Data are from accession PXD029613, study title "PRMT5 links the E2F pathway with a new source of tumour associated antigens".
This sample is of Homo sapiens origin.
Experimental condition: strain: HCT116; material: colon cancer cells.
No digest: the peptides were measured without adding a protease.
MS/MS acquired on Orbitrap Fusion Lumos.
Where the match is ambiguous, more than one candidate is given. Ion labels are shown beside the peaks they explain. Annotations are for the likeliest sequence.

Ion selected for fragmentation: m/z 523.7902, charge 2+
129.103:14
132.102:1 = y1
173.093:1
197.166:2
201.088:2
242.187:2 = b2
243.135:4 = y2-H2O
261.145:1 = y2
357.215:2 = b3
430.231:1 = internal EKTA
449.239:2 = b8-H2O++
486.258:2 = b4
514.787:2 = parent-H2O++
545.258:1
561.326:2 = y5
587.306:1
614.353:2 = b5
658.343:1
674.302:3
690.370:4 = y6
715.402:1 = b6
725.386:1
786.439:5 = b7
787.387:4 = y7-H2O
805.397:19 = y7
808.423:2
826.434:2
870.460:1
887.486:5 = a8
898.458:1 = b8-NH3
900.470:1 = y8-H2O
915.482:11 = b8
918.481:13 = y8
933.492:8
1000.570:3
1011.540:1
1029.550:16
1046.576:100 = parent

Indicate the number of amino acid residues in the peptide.
9 residues.

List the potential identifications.
KIDEKTAEL - very strong, 99%

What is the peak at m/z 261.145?
For m/z 261.145, the assignment is y2: the last 2 residues (EL), charge 1+.

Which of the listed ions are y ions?
y1, y2, y5, y6, y7 and y8.